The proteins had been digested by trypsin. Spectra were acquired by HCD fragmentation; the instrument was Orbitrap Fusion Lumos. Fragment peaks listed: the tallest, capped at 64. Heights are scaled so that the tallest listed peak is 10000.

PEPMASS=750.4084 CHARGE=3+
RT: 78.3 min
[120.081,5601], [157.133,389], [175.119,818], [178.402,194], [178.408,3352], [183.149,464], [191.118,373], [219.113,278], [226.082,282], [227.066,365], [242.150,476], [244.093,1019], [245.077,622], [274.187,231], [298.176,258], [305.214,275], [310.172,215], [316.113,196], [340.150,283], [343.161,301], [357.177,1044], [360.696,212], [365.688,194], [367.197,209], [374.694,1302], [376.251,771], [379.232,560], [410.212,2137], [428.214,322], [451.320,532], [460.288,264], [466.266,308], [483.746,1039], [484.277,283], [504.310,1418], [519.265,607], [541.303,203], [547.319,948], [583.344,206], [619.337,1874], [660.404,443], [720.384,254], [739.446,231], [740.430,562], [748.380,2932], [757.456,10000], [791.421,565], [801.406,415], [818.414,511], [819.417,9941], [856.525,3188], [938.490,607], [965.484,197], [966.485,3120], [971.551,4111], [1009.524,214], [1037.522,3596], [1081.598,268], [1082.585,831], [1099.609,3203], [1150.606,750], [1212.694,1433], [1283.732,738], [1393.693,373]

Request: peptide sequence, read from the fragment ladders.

The uncharged mass of the precursor at m/z 750.4084 (3+) is 2248.203 Da.

From a start of water plus a proton (19.018), the y ions read from the C-terminal end:
y1 175.119: +156.101 = R
y2 274.187: +99.068 = V
y4 460.288: +186.101 = a gap (could be S + V, in either order)
y5 547.319: +87.031 = S
y6 660.404: +113.085 = L/I
y7 757.456: +97.052 = P
y8 856.525: +99.069 = V
y9 971.551: +115.026 = D
y10 1099.609: +128.058 = Q
y11 1212.694: +113.085 = L/I
y12 1283.732: +71.038 = A
What is left from the last y ion to MH+: 965.48 = a stretch of undetermined residues

From a start of one proton (1.007), the b ions read from the N-terminal end:
b1 376.251: +375.244 = A with the terminal +304.21
b2 504.310: +128.059 = Q
b3 619.337: +115.027 = D
b4 748.380: +129.043 = E
b5 819.417: +71.037 = A
b6 966.485: +147.068 = F
b7 1037.522: +71.037 = A
b8 1150.606: +113.084 = L/I
b10 1393.693: +243.087 = a gap (could be D + Q, or E + N, or G + W, in either order)

These steps get as far as [+304.2071]-AQDEAFALQDVPLS[186.101 Da]VR, leaving the gaps open. Leu and Ile weigh the same, so both are written L.

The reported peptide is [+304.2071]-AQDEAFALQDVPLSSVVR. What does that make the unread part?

SV accounts for the 186.101 gap (calc. 186.100).
Calculated mass 2248.202 Da; observed 2248.203 Da.

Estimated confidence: almost certain, 99%
Fragment matches:
757.46 → y7
819.42 → b5
120.08 → imm. F
971.55 → y9
1037.52 → b7
1099.61 → y10
856.53 → y8
966.49 → b6
748.38 → b4
619.34 → b3
1212.69 → y11
504.31 → b2
357.18 → int LQD
244.09 → int QD
547.32 → y5
1082.59 → y10-17
175.12 → y1
376.25 → b1
1150.61 → b8
1283.73 → y12
245.08 → int DE
938.49 → a6
791.42 → a5
740.43 → y7-17
379.23 → y7^2+
242.15 → int LQ
660.40 → y6
801.41 → b5-18
191.12 → int AF-28
1393.69 → b10
227.07 → int DE-18
428.21 → int ALQD
343.16 → int QDV
484.28 → int PLSSV
219.11 → int AF
305.21 → cleaved tag
1081.60 → y10-18
460.29 → y4
298.18 → int PLS
720.38 → a4
739.45 → y7-18
274.19 → y2
1009.52 → a7
583.34 → int PLSSVV
541.30 → y10-18^2+
316.11 → int DEA